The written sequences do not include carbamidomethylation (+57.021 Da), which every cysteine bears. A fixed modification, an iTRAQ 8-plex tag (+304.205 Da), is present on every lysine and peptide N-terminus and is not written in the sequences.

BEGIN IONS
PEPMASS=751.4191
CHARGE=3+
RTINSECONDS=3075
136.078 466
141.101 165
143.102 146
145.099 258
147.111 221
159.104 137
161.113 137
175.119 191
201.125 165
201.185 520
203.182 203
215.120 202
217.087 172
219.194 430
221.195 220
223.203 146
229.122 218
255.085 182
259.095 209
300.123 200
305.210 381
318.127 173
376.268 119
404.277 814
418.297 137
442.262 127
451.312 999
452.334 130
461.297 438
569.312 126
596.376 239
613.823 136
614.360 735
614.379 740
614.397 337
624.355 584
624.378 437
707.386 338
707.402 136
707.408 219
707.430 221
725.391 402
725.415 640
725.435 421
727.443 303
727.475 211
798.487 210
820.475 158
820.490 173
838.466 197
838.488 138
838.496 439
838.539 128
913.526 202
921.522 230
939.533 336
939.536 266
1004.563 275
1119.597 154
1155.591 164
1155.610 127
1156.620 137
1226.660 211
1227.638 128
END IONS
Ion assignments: 136.078 = immonium Y; 305.210 = cleaved tag; 318.127 = int(TTD); 404.277 = b1; 451.312 = y1; 461.297 = b2; 596.376 = a3; 614.379 = y2; 624.355 = b3; 707.402 = b4-H2O; 725.415 = b4; 727.475 = y3; 798.487 = y4; 820.490 = b5-H2O; 838.496 = b5; 913.526 = y5; 921.522 = b6-H2O; 939.536 = b6; 1155.610 = b8; 1156.620 = b8 M+1; 1226.660 = b9
Leading candidate: VGYTITTDALDALYK
Estimated confidence: 99%
Calculated mass: 2251.2561 Da
Error: -9.2 ppm
Matched intensity: 44%
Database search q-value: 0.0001
Observed mass: 2251.235 Da
Residues whose order the peaks leave open: T7-D8

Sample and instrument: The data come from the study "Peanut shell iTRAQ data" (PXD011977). In terms of species, the sample is from Arachis hypogaea. Experimental condition: run type: fraction series; material: shell; extract: high-pH reversed-phase peptide fraction; itraq channels: mixed treatment conditions. Digested with trypsin. Acquisition was done on TripleTOF 5600.